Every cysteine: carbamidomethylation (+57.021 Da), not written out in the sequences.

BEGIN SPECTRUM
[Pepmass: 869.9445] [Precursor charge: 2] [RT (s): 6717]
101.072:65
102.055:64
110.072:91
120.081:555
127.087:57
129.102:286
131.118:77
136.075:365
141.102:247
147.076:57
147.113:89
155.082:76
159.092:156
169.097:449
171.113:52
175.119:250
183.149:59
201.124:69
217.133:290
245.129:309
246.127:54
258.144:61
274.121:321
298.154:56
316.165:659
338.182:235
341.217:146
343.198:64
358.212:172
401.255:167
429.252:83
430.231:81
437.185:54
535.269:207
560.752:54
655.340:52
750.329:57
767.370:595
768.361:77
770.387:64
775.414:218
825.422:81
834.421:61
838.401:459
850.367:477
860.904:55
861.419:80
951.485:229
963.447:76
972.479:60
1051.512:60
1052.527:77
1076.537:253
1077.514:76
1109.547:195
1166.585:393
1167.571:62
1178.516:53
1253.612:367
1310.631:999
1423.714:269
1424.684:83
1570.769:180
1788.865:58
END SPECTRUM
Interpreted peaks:
- 175.119: y1 +R
- 767.370: y7
- 838.401: y8 +A
- 951.485: y9 +I
- 1052.527: y10 +T
- 1109.547: y11 +G
- 1166.585: y12 +G
- 1253.612: y13 +S
- 1310.631: y14 +G
- 1423.714: y15 +L
- 1570.769: y16 +F
- 834.421: y17^2 +P
- 169.097: b2 +AP
- 316.165: b3 +F
- 429.252: b4 +L
- 245.129: y2-NH3
- 750.329: y7-NH3
- 825.422: y17-H2O^2
- 298.154: b3-H2O
- 770.387: b9-H2O
- 141.102: a2
- 401.255: a4
- 861.419: precursor-NH3^2
- 171.113: internal LG
- 258.144: internal LGS
- 343.198: internal GTIA
- 358.212: internal PFL
- 120.081: imm. F
Suggested sequence: APFLGSGGTIAPSSFSSR - 99%
Molecular formula: C77H119N21O25
Precursor mass error: +3.4 ppm
Species: Homo sapiens
Observed mass: 1737.874 Da
Order not shown by the fragments: P12-S17

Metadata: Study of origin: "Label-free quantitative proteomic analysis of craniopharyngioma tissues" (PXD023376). In terms of species, the sample is from Homo sapiens. Conditions of this sample: material: tumor tissue; clinical group: adamantinomatous craniopharyngioma. Protein digestion was performed with trypsin. Instrument: Q Exactive Plus (fragmentation by HCD).